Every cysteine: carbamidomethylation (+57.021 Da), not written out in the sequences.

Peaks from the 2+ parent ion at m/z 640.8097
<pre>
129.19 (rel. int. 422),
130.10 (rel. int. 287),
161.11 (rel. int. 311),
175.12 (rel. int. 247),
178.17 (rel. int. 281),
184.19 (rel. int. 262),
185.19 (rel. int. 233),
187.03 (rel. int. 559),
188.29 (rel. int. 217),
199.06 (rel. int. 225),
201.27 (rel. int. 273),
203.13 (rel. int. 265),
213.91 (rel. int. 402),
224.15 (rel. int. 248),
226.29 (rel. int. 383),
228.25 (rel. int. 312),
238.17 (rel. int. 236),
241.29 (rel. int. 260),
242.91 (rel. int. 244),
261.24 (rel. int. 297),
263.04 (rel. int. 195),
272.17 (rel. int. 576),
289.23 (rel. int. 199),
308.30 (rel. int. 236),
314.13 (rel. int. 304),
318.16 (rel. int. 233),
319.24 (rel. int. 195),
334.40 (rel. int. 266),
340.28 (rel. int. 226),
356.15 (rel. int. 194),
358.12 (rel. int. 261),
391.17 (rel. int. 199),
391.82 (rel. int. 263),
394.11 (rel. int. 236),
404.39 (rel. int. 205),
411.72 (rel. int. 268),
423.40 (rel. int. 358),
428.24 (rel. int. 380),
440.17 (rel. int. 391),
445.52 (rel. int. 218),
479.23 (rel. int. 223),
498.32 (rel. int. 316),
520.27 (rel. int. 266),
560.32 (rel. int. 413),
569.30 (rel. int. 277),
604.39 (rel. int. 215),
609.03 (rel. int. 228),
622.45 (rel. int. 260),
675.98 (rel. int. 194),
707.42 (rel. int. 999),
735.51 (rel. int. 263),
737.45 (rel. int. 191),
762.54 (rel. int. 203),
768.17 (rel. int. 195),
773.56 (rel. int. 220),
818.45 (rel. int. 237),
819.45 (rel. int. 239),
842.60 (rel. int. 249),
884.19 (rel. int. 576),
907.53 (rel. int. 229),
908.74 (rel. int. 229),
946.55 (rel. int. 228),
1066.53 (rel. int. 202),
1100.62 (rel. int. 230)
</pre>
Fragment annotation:
261.24	y2
445.52	y4
560.32	y5
707.42	y6
318.16	b3
907.53	b8
129.19	y1-H2O
946.55	y8-NH3
428.24	b4-H2O
819.45	b7-NH3
161.11	a2
818.45	b7-H2O or y7-NH3
Peptide matches:
1) TSEQQFDALNK (0.99)
Mods: none; Theoretical neutral mass: 1279.6044 Da; Matched intensity: 23%; Backbone bonds with an ion: 6 of 10; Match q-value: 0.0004; From protein: Chaperone protein ClpB (clpB, Q9RVI3); Protein positions: 145-155; Residues the ladder does not order: T1-E3, N10-K11

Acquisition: Digestion was done with trypsin. Ion dissociation was performed by HCD. Expect fragment mass errors of up to 0.5 m/z.